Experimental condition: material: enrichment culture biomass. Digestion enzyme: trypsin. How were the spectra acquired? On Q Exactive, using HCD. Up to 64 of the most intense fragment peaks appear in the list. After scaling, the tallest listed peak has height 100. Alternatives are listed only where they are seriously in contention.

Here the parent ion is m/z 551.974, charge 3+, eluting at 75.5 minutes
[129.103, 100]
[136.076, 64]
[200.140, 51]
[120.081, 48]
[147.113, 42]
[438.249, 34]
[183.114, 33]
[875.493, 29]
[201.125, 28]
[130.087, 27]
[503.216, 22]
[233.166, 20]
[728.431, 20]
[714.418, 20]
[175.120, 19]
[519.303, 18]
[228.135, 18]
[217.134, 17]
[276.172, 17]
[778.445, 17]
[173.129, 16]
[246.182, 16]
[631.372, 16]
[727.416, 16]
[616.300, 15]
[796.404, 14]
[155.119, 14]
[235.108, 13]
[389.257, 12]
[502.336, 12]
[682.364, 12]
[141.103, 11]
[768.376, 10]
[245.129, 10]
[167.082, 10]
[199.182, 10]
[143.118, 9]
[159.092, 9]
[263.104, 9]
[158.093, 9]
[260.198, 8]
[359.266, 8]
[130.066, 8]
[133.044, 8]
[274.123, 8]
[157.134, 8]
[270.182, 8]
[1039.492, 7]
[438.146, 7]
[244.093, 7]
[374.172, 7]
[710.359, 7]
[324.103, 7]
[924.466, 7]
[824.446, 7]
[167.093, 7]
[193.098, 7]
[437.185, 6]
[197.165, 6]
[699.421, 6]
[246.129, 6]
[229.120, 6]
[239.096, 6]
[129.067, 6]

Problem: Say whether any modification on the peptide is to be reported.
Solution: Yes, list carbamidomethylation on C11.

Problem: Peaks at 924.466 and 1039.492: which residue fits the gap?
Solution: The gap comes to 115.026. The residue that fits is aspartate (D), residue mass 115.027.

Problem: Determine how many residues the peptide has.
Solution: Peptide length = 14 residues.

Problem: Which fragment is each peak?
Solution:
mz,ion
120.081,imm(F)
129.103,y1-H2O
130.087,y1-NH3
133.044,imm(C(cam))
136.076,imm(Y)
147.113,y1
233.166,a2
244.093,internal DGA
246.182,y2
359.266,y3
389.257,b3
437.185,internal YC(cam)L
438.146,internal NYC(cam)
502.336,b4
519.303,y4
682.364,y5
796.404,y6
924.466,y8
1039.492,y9

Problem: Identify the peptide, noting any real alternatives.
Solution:
1) IFKLIDGANYC(cam)LVK - very high, 99%

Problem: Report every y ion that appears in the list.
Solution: y1, y2, y3, y4, y5, y6, y8 and y9.

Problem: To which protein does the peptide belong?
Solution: S-layer protein (KsCSTR_09970, A0A6G7GLF5, Kuenenia stuttgartiensis), residues 419 to 432.